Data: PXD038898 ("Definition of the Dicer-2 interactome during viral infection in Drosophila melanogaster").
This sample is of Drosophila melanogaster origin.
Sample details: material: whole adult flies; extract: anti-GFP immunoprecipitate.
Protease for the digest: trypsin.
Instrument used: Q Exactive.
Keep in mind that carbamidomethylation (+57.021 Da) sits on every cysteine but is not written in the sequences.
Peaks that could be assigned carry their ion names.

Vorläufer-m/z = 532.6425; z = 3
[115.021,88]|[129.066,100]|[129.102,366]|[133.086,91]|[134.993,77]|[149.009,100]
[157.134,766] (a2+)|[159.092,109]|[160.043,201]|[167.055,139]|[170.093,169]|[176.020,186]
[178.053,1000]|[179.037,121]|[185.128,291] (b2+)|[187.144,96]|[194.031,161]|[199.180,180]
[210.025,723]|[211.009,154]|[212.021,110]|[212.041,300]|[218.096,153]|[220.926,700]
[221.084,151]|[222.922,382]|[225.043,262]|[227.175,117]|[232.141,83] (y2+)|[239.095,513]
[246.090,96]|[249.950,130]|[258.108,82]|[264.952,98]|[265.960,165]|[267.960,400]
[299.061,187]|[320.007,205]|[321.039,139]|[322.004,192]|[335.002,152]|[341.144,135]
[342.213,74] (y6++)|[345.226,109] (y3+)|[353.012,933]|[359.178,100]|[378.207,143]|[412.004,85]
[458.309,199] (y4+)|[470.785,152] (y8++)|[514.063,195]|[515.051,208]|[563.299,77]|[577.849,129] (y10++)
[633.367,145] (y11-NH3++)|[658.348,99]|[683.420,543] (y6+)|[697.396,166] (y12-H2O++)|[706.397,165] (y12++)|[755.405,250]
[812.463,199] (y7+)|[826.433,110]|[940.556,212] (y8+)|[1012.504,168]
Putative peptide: AIEQTIKEPQLIGR
Estimated confidence: 99%
Alternative assignments: n/a
Modifications: none
Formula: C70H122N20O22
Theoretical neutral mass: 1594.9043 Da
Error: +0.9 ppm
Cleavages seen: 8 of 13
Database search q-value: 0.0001
Residues whose order the peaks leave open: A1-I2, E3-Q4, T5-I6, P9-Q10, G13-R14